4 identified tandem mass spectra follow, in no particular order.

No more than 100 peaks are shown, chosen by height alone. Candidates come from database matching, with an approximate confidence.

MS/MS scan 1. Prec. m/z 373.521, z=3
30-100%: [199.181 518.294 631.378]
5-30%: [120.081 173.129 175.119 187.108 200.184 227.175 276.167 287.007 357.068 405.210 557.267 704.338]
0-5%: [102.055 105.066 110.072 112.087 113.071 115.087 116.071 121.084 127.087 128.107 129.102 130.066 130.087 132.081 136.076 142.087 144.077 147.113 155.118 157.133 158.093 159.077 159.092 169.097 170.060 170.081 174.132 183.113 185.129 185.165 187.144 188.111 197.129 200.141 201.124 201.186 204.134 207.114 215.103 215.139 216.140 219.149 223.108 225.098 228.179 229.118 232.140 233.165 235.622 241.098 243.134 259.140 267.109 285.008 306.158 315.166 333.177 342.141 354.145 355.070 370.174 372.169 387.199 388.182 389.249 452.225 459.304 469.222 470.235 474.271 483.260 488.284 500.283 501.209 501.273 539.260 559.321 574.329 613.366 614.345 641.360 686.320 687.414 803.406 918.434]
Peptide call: SIDVFSHEGK (0.99)
Modifications: none | Calculated monoisotopic mass: 1117.5404 Da | Share of listed intensity explained: 25% | From protein: Protein kinase, putative (Tb10.70.4100, Q38BR3) | Position in protein: 372-381
Marked peaks: immonium E (102.055); immonium H (110.072); immonium F (120.081); immonium F isotope (121.084); y1-H2O (129.102); y1-NH3 (130.087); y1 (147.113); a2 (173.129); a2 isotope (174.132); b2-H2O (183.113); y2-NH3 (187.108); y2-NH3 isotope (188.111); b2 (201.124); y2 (204.134); y4++ (235.622); y3-H2O (315.166); y3 (333.177); FSH internal (372.169); y4-H2O (452.225); y4 (470.235); FSHE internal (501.209); y5-H2O (539.260); y5 (557.267); y6-H2O (686.320); y6 (704.338); y7 (803.406); y8 (918.434)

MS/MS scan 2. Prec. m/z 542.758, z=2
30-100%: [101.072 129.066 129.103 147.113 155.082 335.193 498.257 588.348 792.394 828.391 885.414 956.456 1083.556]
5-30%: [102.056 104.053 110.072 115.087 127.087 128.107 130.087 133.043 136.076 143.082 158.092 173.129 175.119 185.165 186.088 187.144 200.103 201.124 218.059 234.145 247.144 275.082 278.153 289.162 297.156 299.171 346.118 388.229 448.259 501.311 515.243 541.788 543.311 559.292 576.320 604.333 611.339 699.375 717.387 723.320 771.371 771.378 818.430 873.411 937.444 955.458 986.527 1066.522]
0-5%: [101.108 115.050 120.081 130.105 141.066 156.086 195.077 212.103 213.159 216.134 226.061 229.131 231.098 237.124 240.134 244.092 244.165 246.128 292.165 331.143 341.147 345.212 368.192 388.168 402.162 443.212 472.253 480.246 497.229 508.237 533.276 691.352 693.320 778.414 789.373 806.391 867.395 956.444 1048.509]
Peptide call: GAAGGC[+57.0215]IYTSK (0.99)
Modifications: carbamidomethylation on C6 | Calculated monoisotopic mass: 1083.5019 Da | Share of listed intensity explained: 55% | From protein: Profilin (Q26734) | Position in protein: 88-98
Marked peaks: a2 (101.072); immonium K (101.108); GG internal (115.050); AA-CO internal (115.087); b2 (129.066); y1-H2O (129.103); y1-NH3 (130.087); y1-H2O isotope (130.105); immonium C(cam) (133.043); immonium Y (136.076); AA internal (143.082); y1 (147.113); AGG internal (186.088); b3 (200.103); y2-H2O (216.134); GC[+57.0215] internal (218.059); y2 (234.145); GGC[+57.0215] internal (275.082); GC[+57.0215]I internal (331.143); y3 (335.193); AGGC[+57.0215] internal (346.118); GGC[+57.0215]I internal (388.168); y8++ (443.212); y4-H2O (480.246); y4 (498.257); y5 (611.339); y6 (771.371); y7 (828.391); y8 (885.414); y9 (956.456)

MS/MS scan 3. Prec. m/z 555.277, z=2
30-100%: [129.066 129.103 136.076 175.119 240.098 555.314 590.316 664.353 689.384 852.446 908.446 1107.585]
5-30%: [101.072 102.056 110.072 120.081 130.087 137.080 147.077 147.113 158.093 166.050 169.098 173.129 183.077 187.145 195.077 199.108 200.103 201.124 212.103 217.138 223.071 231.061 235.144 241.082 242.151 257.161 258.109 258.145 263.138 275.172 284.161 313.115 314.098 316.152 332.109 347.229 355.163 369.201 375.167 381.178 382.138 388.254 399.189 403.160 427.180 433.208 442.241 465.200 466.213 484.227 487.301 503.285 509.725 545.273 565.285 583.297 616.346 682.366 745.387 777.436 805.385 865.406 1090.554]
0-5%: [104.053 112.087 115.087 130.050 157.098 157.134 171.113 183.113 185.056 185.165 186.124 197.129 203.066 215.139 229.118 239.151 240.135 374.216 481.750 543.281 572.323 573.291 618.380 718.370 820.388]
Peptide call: EQYVSDIQK (0.99)
Modifications: none | Calculated monoisotopic mass: 1108.5401 Da | Share of listed intensity explained: 41% | From protein: Kinesin-like protein (Tb10.61.1750, Q388B7) | Position in protein: 423-431
Marked peaks: immonium Q (101.072); a1 (102.056); y1-H2O (129.103); y1-NH3 (130.087); immonium Y (136.076); immonium Y isotope (137.080); y1 (147.113); b2-H2O (240.098); b2-NH3 (241.082); y2-H2O (257.161); b2 (258.109); y2-NH3 (258.145); y2 (275.172); SDI internal (316.152); y3 (388.254); b3-H2O (403.160); YVSD internal (465.200); y8-H2O++ (481.750); y4 (503.285); y5-NH3 (573.291); y5 (590.316); y6 (689.384); y7 (852.446)

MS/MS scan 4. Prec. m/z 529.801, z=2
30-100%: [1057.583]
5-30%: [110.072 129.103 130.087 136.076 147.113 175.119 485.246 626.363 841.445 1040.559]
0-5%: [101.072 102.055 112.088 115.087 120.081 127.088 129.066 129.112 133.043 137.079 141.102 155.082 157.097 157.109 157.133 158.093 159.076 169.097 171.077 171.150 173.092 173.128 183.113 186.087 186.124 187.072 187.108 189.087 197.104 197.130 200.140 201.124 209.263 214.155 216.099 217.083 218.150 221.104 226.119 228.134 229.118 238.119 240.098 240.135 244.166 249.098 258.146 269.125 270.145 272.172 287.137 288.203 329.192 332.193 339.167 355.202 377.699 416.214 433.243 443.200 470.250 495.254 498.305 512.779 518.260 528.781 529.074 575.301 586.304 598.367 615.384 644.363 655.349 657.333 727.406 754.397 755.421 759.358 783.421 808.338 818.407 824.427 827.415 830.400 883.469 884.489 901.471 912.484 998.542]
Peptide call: RDLLQTNAK (0.99)
Modifications: none | Calculated monoisotopic mass: 1057.5880 Da | Share of listed intensity explained: 22% | From protein: Malate dehydrogenase (Tb11.01.3040, Q383F3) | Position in protein: 100-108
Marked peaks: immonium Q (101.072); immonium R-NH3 (112.088); y1-H2O (129.103); a1 (129.112); y1-NH3 (130.087); y1 (147.113); y2-H2O (200.140); y2-NH3 (201.124); y2 (218.150); y3 (332.193); b6-H2O++ (355.202); y4-NH3 (416.214); y4 (433.243); b4 (498.305); a5 (598.367); b5 (626.363); b6 (727.406); b7-NH3 (824.427); b7 (841.445); y8-H2O (884.489); b8 (912.484)

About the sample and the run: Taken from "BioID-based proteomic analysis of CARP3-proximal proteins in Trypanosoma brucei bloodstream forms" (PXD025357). This one is from Trypanosoma brucei. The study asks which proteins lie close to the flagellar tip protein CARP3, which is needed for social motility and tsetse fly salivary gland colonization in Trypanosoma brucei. Sample details: material: cells; time: bloodstream form. The peptides result from digestion with trypsin. The mass spectrometer was Q Exactive. Fragment m/z values are singly charged equivalents where a charge could be assigned, and as recorded otherwise.